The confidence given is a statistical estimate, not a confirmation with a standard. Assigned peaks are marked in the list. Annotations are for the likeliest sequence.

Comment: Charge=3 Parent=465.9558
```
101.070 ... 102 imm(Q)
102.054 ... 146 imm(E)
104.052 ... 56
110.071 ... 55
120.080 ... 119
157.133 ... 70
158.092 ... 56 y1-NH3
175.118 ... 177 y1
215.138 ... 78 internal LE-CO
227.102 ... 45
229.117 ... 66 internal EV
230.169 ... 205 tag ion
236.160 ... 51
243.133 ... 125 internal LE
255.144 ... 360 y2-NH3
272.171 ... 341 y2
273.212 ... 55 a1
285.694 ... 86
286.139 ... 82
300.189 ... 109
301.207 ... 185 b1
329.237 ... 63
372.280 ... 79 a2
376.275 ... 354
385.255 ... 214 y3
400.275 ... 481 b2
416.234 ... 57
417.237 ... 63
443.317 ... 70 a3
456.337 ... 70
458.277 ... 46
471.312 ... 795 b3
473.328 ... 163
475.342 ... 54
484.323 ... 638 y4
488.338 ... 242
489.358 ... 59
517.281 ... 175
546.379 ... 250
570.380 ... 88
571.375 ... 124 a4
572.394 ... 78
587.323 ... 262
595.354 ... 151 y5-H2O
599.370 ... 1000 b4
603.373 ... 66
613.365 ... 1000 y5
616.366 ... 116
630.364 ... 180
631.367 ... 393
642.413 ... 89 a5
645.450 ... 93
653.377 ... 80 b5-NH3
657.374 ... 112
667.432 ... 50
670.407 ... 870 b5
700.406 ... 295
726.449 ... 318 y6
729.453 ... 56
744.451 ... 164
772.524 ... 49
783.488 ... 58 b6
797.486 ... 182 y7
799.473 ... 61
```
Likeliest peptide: (+229.16)-AVAQALEVIPR
How sure: 99%
Next best: n/a
Matched intensity: 65%; Cleavages seen: 10 of 10; From protein: T-complex protein 1 subunit gamma (CCT3, A0ABI7XF76); Organism: Felis catus; Measured neutral mass: 1394.846 Da

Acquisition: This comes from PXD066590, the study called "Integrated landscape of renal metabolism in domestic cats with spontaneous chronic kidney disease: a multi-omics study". Source species: Felis catus. Sample conditions: material: kidney cortex. The proteins underwent trypsin digestion. Mass spectrometer: Orbitrap Fusion Lumos.